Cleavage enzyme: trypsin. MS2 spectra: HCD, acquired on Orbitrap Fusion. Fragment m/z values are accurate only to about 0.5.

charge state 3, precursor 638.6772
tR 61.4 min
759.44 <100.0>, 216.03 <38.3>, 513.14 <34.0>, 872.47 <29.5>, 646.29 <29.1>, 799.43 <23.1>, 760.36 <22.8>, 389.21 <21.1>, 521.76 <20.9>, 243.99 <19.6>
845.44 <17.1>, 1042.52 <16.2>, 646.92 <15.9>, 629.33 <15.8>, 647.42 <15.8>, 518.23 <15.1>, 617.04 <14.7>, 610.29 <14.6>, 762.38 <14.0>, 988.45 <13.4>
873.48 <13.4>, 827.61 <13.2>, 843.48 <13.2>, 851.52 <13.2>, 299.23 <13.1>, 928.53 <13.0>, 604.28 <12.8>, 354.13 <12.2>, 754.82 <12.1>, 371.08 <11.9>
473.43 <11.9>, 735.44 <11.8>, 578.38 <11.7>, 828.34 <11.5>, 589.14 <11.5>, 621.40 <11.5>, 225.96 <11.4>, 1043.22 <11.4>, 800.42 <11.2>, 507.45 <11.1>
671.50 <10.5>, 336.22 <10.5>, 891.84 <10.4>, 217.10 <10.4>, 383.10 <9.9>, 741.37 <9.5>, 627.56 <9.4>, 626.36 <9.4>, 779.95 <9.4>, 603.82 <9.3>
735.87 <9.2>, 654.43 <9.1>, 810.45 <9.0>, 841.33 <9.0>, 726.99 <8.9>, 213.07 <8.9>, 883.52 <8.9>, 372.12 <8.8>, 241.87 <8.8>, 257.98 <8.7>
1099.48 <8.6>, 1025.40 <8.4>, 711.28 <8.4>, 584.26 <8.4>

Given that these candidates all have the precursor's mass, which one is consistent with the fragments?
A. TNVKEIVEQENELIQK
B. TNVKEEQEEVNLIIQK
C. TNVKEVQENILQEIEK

The answer is TNVKEVQENILQEIEK, option C. b and y ions matched: 5 for A, 4 for B and 13 for C.

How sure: 0.99
Explained peaks:
- 216.03: b2
- 336.22: b6(2+)
- 389.21: y3
- 513.14: b9-H2O(2+) or b9-NH3(2+)
- 518.23: y4
- 521.76: b9(2+)
- 578.38: b10(2+)
- 646.29: y5
- 741.37: y6-H2O
- 759.44: y6
- 760.36: y6 iso1
- 799.43: b7
- 872.47: y7
- 873.48: y7 iso1
- 928.53: b8
- 1042.52: b9